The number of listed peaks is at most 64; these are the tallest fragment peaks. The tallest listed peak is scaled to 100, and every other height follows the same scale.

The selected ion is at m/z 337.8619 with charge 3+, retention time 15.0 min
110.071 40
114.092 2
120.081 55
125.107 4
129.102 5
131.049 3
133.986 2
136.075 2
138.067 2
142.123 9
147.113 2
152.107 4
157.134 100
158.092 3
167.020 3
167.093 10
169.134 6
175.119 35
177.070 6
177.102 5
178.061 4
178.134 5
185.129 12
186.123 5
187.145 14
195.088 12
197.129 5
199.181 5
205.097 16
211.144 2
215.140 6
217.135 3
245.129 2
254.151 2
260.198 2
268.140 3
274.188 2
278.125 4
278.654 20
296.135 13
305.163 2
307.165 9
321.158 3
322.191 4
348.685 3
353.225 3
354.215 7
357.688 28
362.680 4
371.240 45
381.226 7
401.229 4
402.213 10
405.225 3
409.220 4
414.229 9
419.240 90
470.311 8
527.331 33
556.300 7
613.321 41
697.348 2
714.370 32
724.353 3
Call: AILTGHPFR, 99%
PTMs: none; Monoisotopic mass: 1010.5661 Da; Intensity explained: 73%; Bonds covered: 7 of 8; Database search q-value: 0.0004; Organism: Saccharomyces cerevisiae; Neutral mass: 1010.564 Da; Order taken from the database: A1-I2
Fragment ions: 110.071 (immonium H), 120.081 (immonium F), 157.134 (a2), 158.092 (y1-NH3), 167.093 (internal-GH-CO), 175.119 (y1), 185.129 (b2), 187.145 (internal-LT-CO), 195.088 (internal-GH), 197.129 (internal-LT-H2O), 215.140 (internal-LT), 217.135 (internal-PF-CO), 245.129 (internal-PF), 278.125 (internal-TGH-H2O), 278.654 (y4++), 296.135 (internal-TGH), 305.163 (y2-NH3), 307.165 (y5++), 322.191 (y2), 348.685 (y6-H2O++), 357.688 (y6++), 401.229 (y3-H2O), 402.213 (y3-NH3), 405.225 (y7-H2O++), 409.220 (internal-LTGH), 414.229 (y7++), 419.240 (y3), 556.300 (y4), 613.321 (y5), 697.348 (y6-NH3), 714.370 (y6)

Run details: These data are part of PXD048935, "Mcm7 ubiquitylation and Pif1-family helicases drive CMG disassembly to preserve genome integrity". Sample origin: Saccharomyces cerevisiae. Proteolysis was carried out with trypsin. Spectra from Orbitrap Exploris 480.